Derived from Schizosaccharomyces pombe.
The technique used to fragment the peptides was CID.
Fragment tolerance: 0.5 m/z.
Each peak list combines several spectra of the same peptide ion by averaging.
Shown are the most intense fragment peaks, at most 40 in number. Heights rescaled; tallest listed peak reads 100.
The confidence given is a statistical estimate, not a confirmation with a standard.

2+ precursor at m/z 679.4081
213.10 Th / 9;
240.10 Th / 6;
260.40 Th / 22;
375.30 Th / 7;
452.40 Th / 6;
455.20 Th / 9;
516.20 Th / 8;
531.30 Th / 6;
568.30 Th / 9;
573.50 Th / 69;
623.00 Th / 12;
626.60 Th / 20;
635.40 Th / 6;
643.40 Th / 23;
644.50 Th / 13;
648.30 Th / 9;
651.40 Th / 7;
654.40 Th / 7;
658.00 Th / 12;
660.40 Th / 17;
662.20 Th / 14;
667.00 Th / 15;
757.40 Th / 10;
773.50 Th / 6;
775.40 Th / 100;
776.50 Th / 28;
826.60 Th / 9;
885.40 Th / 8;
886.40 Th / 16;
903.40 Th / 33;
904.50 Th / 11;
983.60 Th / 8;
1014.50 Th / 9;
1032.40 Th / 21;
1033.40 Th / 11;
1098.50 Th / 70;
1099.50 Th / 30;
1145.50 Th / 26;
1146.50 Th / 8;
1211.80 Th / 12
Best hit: LVIEKPFGVDLK (0.99)
Modified residues: none; Molecular formula: C65H108N14O17; Matched intensity: 76%; Bonds covered: 9 of 11; From protein: Glucose-6-phosphate 1-dehydrogenase (zwf1, O00091); Protein positions: 151-162; Protein's organism: Schizosaccharomyces pombe
Fragment annotation:
213.10 Th / 9 b2;
240.10 Th / 6 ?;
260.40 Th / 22 ?;
375.30 Th / 7 y3;
452.40 Th / 6 y8 2+;
455.20 Th / 9 b4;
516.20 Th / 8 ?;
531.30 Th / 6 y5;
568.30 Th / 9 ?;
573.50 Th / 69 y10 2+;
623.00 Th / 12 y11 2+;
626.60 Th / 20 ?;
635.40 Th / 6 ?;
643.40 Th / 23 ?;
644.50 Th / 13 ?;
648.30 Th / 9 ?;
651.40 Th / 7 ?;
654.40 Th / 7 ?;
658.00 Th / 12 ?;
660.40 Th / 17 y6-H2O;
662.20 Th / 14 b6-H2O;
667.00 Th / 15 ?;
757.40 Th / 10 y7-H2O;
773.50 Th / 6 ?;
775.40 Th / 100 y7;
776.50 Th / 28 y7 iso1;
826.60 Th / 9 ?;
885.40 Th / 8 y8-H2O;
886.40 Th / 16 y8-NH3;
903.40 Th / 33 y8;
904.50 Th / 11 y8 iso1;
983.60 Th / 8 b9;
1014.50 Th / 9 y9-H2O;
1032.40 Th / 21 y9;
1033.40 Th / 11 y9 iso1;
1098.50 Th / 70 b10;
1099.50 Th / 30 b10 iso1;
1145.50 Th / 26 y10;
1146.50 Th / 8 y10 iso1;
1211.80 Th / 12 b11